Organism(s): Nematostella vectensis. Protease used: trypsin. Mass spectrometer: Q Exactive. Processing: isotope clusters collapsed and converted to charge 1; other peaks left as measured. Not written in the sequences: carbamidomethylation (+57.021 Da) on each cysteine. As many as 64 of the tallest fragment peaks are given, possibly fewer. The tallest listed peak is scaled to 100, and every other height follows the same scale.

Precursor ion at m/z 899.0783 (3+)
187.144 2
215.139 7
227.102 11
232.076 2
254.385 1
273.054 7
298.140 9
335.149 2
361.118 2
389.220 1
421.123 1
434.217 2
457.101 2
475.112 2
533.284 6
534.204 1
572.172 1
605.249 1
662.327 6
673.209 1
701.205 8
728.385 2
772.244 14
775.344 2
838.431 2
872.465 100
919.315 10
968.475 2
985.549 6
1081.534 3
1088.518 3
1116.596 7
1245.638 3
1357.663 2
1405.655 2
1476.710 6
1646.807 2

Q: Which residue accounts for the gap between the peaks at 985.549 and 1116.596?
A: Gap: 131.047 | Match: methionine (M) | Residue mass: 131.040

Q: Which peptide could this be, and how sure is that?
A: CESDPEAFIGIACEMIPLEVVCR
Estimated confidence: 0.99
Close rivals: none found

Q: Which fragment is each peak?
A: 335.149 = y2 | 434.217 = y3 | 533.284 = y4 | 662.327 = y5 | 872.465 = y7 | 985.549 = y8 | 1116.596 = y9 | 1245.638 = y10 | 1405.655 = y11 | 1476.710 = y12 | 1646.807 = y14 | 227.102 = internal-PE | 232.076 = internal-AC | 298.140 = internal-PEA | 361.118 = internal-ACE | 389.220 = internal-AFIG | 421.123 = internal-CEM | 534.204 = internal-CEMI